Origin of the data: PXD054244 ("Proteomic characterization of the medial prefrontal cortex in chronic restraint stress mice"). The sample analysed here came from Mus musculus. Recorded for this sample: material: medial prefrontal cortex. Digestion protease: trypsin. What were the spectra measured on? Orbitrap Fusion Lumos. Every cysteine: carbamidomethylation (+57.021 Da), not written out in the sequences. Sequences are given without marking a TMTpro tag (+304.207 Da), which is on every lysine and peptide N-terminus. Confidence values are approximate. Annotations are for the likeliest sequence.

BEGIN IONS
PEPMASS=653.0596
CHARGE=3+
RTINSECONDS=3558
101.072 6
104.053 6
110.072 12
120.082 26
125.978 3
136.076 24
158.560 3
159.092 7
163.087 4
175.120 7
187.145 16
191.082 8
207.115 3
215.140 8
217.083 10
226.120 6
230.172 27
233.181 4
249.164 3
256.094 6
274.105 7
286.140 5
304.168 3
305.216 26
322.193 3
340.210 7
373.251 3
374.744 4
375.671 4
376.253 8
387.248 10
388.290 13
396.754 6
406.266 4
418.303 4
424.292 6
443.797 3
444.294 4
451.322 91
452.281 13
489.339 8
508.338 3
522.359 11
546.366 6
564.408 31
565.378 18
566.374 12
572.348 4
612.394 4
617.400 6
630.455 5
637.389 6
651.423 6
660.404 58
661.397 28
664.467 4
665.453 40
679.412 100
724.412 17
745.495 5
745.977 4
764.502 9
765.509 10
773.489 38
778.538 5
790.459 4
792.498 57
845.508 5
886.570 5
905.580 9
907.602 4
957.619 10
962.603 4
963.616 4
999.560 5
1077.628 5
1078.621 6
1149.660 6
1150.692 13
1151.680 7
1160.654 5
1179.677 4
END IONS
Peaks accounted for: {"y1": 451.322, "y2": 522.359, "y3": 637.389, "y4": 724.412, "b1": 376.253, "b2": 489.339, "b3": 546.366, "b4": 660.404, "b5": 773.489, "b6": 886.570, "b7": 957.619, "a5": 745.495, "internal-SDA-H2O": 256.094, "internal-SDA": 274.105, "imm. Y": 136.076, "intact tag": 305.216}
Peptide call: ALGNILAYLSDAK
Confidence: 0.99
Elemental formula: C77[13C]14H151N17[15N]4O25
Error: +1.5 ppm
Backbone bonds with an ion: 11 of 12
From protein: Paladin (Pald1, P70261)
Location: 527-539
Measured neutral mass: 1956.157 Da
Residues the ladder does not order: Y8-L9
Probable second peptide in the scan: FLNLLGDTITLK [z=3] - y2 564.408, y3 665.453, b3 679.412, y4 778.538, b4 792.498, b5 905.580, b6 962.603, b7 1077.628